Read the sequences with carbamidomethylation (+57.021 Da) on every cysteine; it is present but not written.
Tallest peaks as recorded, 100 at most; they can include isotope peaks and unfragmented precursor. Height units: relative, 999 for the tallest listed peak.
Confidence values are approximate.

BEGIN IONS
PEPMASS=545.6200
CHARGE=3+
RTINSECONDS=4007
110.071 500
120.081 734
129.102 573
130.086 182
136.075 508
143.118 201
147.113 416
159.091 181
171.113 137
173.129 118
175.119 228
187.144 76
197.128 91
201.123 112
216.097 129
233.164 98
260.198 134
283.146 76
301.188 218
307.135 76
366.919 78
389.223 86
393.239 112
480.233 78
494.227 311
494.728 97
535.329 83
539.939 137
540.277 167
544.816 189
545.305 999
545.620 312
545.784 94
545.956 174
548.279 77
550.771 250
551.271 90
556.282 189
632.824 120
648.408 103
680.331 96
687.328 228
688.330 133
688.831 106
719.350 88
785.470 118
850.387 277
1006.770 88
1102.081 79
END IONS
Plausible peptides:
* [Carbamyl]-RLENMYHLFQLK, more likely than not, 65%
Annotated peaks:
ion	m/z
imm H	110.071
imm F	120.081
y1-H2O	129.102
y1-NH3	130.086
imm Y	136.075
y1	147.113
y2	260.198
y6^2	393.239
b7^2	494.227
b7^2 isotope	494.728
y4	535.329
precursor-NH3^3	539.939
precursor-NH3^3 isotope	540.277
precursor^3	545.620
precursor^3 isotope	545.956
b8^2	550.771
b8^2 isotope	551.271
b4	556.282
y5	648.408
b5	687.328
b5 isotope	688.330
y6	785.470
b6	850.387

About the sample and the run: Organisms in this study: Homo sapiens and Mus musculus. Proteins were digested with trypsin. Ions fragmented via HCD.